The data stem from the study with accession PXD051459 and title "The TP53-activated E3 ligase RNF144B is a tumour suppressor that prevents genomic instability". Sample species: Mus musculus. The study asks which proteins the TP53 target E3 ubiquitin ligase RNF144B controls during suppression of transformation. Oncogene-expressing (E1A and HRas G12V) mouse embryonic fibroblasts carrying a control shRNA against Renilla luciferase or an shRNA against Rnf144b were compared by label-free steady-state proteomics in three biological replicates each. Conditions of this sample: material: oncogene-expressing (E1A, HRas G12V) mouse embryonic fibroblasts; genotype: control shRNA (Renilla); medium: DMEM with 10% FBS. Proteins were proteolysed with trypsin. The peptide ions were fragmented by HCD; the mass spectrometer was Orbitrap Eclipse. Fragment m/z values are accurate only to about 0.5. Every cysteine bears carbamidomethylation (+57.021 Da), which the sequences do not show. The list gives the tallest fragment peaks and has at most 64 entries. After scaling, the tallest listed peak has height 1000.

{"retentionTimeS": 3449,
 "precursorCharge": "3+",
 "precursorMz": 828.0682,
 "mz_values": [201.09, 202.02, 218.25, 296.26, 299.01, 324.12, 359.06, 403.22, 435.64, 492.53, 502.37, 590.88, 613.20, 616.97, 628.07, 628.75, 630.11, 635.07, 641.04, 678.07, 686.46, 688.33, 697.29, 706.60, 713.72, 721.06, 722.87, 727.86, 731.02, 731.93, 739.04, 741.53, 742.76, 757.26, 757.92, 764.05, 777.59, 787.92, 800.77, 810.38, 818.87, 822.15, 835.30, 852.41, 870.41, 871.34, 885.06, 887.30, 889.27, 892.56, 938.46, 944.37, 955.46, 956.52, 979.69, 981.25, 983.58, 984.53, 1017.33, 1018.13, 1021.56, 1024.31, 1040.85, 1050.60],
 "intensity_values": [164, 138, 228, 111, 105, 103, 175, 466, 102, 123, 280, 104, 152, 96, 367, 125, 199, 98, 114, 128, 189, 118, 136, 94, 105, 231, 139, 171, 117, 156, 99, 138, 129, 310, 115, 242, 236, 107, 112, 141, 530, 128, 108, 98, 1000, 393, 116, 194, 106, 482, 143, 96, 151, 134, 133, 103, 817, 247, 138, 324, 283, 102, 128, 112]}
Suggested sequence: TSRPEN[+0.9840]AIIYSNNEDFQVGQAK [0.90]
Molecular formula: C106H164N30O39
Error: +2.2 ppm
Share of listed intensity explained: 42%
Backbone bonds with an ion: 10 of 21
Protein: Transketolase (Tkt, P40142)
Organism: Mus musculus
Order not shown by the fragments: T1-N6, Y10-N13, F16-Q17, G19-Q20, A21-K22
Ions assigned: 218.25 = y2, 403.22 = y4, 492.53 = b9++, 502.37 = y5, 686.46 = b6, 757.26 = b7, 777.59 = y7, 852.41 = b8-H2O, 870.41 = b8, 871.34 = b8 isotope, 892.56 = y8, 983.58 = b9, 984.53 = b9 isotope, 1021.56 = y9, 1040.85 = b18++